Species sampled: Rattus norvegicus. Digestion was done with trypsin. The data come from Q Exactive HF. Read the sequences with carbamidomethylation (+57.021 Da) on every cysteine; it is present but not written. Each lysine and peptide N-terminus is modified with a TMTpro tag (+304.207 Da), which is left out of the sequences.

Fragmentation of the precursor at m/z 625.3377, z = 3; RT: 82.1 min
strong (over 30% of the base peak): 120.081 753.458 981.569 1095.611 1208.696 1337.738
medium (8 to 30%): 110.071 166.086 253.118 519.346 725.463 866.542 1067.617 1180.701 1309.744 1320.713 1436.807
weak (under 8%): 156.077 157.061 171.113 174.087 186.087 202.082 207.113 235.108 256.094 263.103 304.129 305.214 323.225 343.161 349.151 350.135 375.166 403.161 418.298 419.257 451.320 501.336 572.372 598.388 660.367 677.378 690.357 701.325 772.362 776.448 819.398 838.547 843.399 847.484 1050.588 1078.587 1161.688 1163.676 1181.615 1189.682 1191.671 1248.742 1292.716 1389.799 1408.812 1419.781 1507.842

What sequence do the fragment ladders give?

Precursor m/z 625.3377 at 3+ works out to 1872.991 Da neutral mass.

Beginning at a proton (1.007), read the b ions from the N-terminus:
b1 418.298: +417.291 = L/I with the terminal +304.21
b2 519.346: +101.048 = T
b4 753.458: +234.112 = a mass that would fit A + Y, or F + S, or H + P
b5 866.542: +113.084 = L/I
b6 981.569: +115.027 = D
b7 1095.611: +114.042 = N
b8 1208.696: +113.085 = L/I
b9 1337.738: +129.042 = E
b10 1436.807: +99.069 = V
b11 1507.842: +71.035 = A
Step from the last b ion to MH+ less water: 348.15 = an open gap

These singly charged ions give only part of the sequence: LT{234.112}LDNLEVA{348.15}. I and L are not distinguished.

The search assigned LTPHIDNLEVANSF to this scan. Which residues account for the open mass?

234.112 Da is PH, whose residues add up to 234.112.
348.15 Da is NSF, whose residues add up to 348.143.
Its calculated mass is 1872.991 Da, and the precursor gives 1872.991.

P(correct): 0.99
Labelled peaks: {"immonium H": 110.071, "immonium F": 120.081, "y1+": 166.086, "int VA": 171.113, "int NS-CO": 174.087, "int AN": 186.087, "int NS": 202.082, "y2-H2O+": 235.108, "y2+": 253.118, "whole tag": 305.214, "int IDN": 343.161, "y3-H2O+": 349.151, "y3-NH3+": 350.135, "b1+": 418.298, "b2-H2O+": 501.336, "b2+": 519.346, "b3-H2O+": 598.388, "b9-H2O++": 660.367, "int PHIDNL": 690.357, "a4+": 725.463, "b4+": 753.458, "a5+": 838.547, "b5+": 866.542, "b6+": 981.569, "a7+": 1067.617, "b7-NH3+": 1078.587, "b7+": 1095.611, "a8+": 1180.701, "b8-NH3+": 1191.671, "b8+": 1208.696, "a9+": 1309.744, "b9-NH3+": 1320.713, "b9+": 1337.738, "a10+": 1408.812, "b10-NH3+": 1419.781, "b10+": 1436.807, "b11+": 1507.842}